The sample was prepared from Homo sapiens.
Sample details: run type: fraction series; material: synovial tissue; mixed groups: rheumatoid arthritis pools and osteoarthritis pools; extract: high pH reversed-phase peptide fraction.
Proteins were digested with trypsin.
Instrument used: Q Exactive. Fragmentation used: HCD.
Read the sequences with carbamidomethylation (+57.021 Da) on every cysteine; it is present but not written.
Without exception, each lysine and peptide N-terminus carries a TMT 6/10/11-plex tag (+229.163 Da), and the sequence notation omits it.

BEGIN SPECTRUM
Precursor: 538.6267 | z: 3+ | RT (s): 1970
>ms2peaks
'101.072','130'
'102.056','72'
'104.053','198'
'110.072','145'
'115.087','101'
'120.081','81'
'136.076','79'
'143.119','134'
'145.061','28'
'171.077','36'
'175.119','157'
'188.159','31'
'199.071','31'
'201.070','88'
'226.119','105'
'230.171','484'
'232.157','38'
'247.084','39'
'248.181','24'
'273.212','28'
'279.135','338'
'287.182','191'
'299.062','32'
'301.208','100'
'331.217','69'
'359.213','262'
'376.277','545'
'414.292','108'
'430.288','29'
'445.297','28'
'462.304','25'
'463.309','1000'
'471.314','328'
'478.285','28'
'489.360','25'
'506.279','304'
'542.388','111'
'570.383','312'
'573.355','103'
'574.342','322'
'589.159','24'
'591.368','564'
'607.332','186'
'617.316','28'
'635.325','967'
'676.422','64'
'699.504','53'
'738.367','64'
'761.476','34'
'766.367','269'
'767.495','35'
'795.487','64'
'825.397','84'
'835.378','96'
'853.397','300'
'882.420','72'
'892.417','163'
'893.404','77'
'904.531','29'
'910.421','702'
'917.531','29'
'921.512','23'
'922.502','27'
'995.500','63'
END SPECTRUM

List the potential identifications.
EFEMSGLQSK
Confidence: 99%

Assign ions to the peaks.
101.072  Imm-Q
102.056  Imm-E
104.053  Imm-M
120.081  Imm-F
145.061  internal SG
230.171  whole tag
232.157  y2++
287.182  y3-H2O++
331.217  a1
359.213  b1
376.277  y1
445.297  y2-H2O
463.309  y2
478.285  a2
506.279  b2
573.355  y3-H2O
574.342  y3-NH3
591.368  y3
607.332  a3
617.316  b3-H2O
635.325  b3
738.367  a4
761.476  y5
766.367  b4
853.397  b5
882.420  a6
892.417  b6-H2O
910.421  b6

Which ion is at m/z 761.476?
That peak, m/z 761.476, is y5: the last 5 residues (GLQSK), charge 1+.